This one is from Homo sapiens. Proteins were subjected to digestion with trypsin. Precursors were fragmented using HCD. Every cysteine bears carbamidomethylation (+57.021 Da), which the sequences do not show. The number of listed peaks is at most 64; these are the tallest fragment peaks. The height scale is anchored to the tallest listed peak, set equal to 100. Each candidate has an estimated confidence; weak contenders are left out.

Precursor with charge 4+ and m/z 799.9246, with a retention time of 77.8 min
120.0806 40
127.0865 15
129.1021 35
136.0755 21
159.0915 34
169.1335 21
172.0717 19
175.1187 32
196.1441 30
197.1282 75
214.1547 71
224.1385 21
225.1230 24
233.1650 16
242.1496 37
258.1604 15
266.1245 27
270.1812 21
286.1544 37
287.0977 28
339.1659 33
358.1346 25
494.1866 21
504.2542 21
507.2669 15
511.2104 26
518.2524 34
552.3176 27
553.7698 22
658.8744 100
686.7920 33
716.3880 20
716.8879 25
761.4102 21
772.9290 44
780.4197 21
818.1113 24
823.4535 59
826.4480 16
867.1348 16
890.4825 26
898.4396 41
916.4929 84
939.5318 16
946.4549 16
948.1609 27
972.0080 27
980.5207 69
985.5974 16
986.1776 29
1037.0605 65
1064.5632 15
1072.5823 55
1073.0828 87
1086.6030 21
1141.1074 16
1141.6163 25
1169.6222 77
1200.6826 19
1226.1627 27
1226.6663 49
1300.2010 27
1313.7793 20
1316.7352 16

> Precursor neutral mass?
Computed: 3195.669 Da. Method: (m/z − 1.00728) × 4.

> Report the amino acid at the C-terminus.
R, that is, arginine.

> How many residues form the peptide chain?
Residues: 28.

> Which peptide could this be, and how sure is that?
{"QLNGDAFIGHALQWTLDNVFLSTPNLRR": "confident"}

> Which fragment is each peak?
120.0806 -> imm(F); 159.0915 -> imm(W); 172.0717 -> internal NG; 175.1187 -> y1; 214.1547 -> a2; 224.1385 -> b2-H2O; 225.1230 -> b2-NH3; 242.1496 -> b2; 266.1245 -> internal GHA; 287.0977 -> internal NGD; 339.1659 -> b3-NH3; 358.1346 -> internal NGDA; 511.2104 -> b5-NH3; 518.2524 -> b10-H2O++; 552.3176 -> y9++; 553.7698 -> b11-H2O++; 658.8744 -> y11++; 716.3880 -> y12++; 716.8879 -> y12++ iso1; 772.9290 -> y13++; 823.4535 -> y14++; 826.4480 -> y7-NH3; 890.4825 -> y23+++; 898.4396 -> b9-H2O; 916.4929 -> y15++; 939.5318 -> y8-NH3; 972.0080 -> y16-NH3++; 980.5207 -> y16++; 1037.0605 -> y17++; 1072.5823 -> y18++; 1073.0828 -> y18++ iso1; 1086.6030 -> y9-NH3; 1141.1074 -> y19++; 1141.6163 -> y19++ iso1; 1169.6222 -> y20++; 1226.1627 -> y21++; 1226.6663 -> y21++ iso1; 1316.7352 -> y11

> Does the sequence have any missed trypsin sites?
Uncut after R27; total 1.

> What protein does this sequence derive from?
Collagen alpha-6(VI) chain (COL6A6, A6NMZ7), residues 2054 to 2081.